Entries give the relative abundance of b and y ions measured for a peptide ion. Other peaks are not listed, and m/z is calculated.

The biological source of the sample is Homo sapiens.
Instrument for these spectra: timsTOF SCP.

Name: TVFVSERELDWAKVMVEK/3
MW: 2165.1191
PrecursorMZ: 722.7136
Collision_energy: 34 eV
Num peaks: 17
348.192 50 b3
367.217 83 y6 2+
375.224 40 y3
495.776 100 y8 2+
506.264 43 y4
531.285 32 b9 2+
553.289 78 y9 2+
588.798 40 b10 2+
605.333 26 y5
674.352 65 y11 2+
717.357 41 b12 2+
733.428 45 y6
804.465 38 y7
860.440 20 y14 2+
896.459 39 b15 2+
909.975 74 y15 2+
983.509 31 y16 2+

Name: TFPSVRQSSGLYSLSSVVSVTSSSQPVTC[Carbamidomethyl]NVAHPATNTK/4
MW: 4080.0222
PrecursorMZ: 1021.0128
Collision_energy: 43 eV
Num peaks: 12
433.208 83 b4
463.251 12 y4
532.277 27 b5
580.807 45 b11 2+
631.341 40 y6
705.854 90 b13 2+
906.439 73 y17 2+
948.497 59 b18 2+
1000.479 72 y19 2+
1047.522 100 b10
1143.063 77 y22 2+
1236.113 67 y24 2+

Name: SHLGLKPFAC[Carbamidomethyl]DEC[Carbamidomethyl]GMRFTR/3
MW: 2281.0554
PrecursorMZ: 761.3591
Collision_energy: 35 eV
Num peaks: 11
225.098 53 b2
338.182 32 b3
395.204 61 b4
508.288 32 b5
528.739 96 y8 2+
579.336 39 y4
636.383 68 b6
767.398 38 y6
823.847 100 y13 2+
887.895 36 y14 2+
972.948 61 y16 2+

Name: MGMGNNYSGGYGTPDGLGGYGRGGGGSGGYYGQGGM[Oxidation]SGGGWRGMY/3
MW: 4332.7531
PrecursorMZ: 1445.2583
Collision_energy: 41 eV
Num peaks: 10
377.131 100 b4
491.174 55 b5
526.244 29 y4
712.324 87 y5
768.280 28 b7
769.345 59 y6
855.312 64 b8
912.334 55 b9
969.355 37 b10
970.420 28 y9

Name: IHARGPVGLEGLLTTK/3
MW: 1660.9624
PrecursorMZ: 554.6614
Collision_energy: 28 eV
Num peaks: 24
248.160 100 y2
251.150 66 b2
349.208 83 y3
366.219 28 b7 2+
394.730 42 b8 2+
437.766 15 y8 2+
451.272 67 b9 2+
462.292 34 y4
515.793 49 b10 2+
535.310 22 b5
544.304 38 b11 2+
592.848 39 y12 2+
600.846 71 b12 2+
632.398 29 y6
706.417 57 y14 2+
731.431 29 b7
761.440 20 y7
774.946 41 y15 2+
788.453 38 b8
874.524 24 y8
901.537 18 b9
931.546 27 y9
1030.614 6 y10
1184.688 20 y12

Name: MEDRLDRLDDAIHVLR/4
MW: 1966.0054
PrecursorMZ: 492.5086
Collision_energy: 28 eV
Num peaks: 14
262.669 55 y4 2+
288.203 45 y2
387.271 39 y3
524.330 37 y4
526.298 21 y9 2+
572.774 36 b9 2+
604.349 25 y10 2+
630.288 100 b10 2+
637.414 22 y5
645.302 31 b5
665.806 32 b11 2+
722.348 33 b12 2+
760.329 17 b6
1051.589 24 y9

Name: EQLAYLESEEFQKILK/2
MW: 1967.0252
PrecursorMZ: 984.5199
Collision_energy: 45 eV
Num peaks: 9
258.108 53 b2
371.193 59 b3
442.230 100 b4
501.376 30 y4
605.293 27 b5
718.377 7 b6
776.503 17 y6
847.420 73 b7
1250.663 28 y10

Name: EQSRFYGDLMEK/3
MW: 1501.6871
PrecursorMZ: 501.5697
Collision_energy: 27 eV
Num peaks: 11
276.155 100 y2
407.196 55 y3
428.199 75 y7 2+
501.242 25 b4
520.280 94 y4
579.784 20 y9 2+
623.300 81 y10 2+
635.307 20 y5
678.798 50 b11 2+
692.328 49 y6
855.392 51 y7

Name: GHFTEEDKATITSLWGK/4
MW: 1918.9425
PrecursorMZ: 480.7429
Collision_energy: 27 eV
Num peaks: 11
342.156 39 b3
346.192 98 y6 2+
390.214 84 y3
443.204 36 b4
503.298 42 y4
558.751 64 b10 2+
590.330 26 y5
610.338 99 y11 2+
691.377 100 y6
701.289 26 b6
816.316 60 b7

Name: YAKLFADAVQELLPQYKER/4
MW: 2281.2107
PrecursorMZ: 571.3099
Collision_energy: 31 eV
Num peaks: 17
363.203 35 b3
405.213 65 b7 2+
410.719 100 y6 2+
432.257 10 y3
440.732 31 b8 2+
467.261 46 y7 2+
476.287 29 b4
490.266 24 b9 2+
523.803 41 y8 2+
595.320 53 y4
694.392 21 b6
723.378 22 y5
809.419 31 b7
820.431 92 y6
880.456 13 b8
933.515 21 y7
1175.642 20 y9

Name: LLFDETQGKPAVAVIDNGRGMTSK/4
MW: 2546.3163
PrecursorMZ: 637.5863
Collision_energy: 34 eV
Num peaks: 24
227.175 67 b2
335.193 33 y3
374.244 19 b3
425.714 44 y8 2+
483.227 78 y9 2+
489.271 39 b4
523.254 37 y5
539.769 64 y10 2+
589.303 63 y11 2+
618.313 50 b5
624.822 100 y12 2+
674.356 51 y13 2+
679.356 7 y6
709.875 69 y14 2+
719.361 59 b6
736.377 13 y7
758.401 46 y15 2+
850.420 35 y8
904.441 14 b8
965.447 29 y9
965.512 7 y19 2+
1030.034 36 y20 2+
1078.531 37 y10
1161.081 7 y22 2+

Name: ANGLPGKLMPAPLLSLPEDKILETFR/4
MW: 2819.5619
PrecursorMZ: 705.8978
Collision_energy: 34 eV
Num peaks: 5
423.235 62 y3
624.335 100 y10 2+
665.362 28 y5
724.393 76 y12 2+
882.487 54 b9

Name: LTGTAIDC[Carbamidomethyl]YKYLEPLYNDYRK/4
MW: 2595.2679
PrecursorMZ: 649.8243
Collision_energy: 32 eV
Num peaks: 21
272.160 68 b3
303.214 18 y2
429.709 64 y6 2+
444.245 70 b5
466.277 89 y3
534.777 49 y8 2+
557.329 39 b6
581.304 66 y4
599.299 61 y9 2+
655.841 100 y10 2+
695.347 52 y5
700.350 36 b12 2+
737.372 59 y11 2+
764.871 69 b13 2+
813.398 90 b14 2+
832.387 36 b8
858.410 45 y6
971.495 8 y7
1020.480 50 y15 2+
1068.547 60 y8
1225.589 8 b20 2+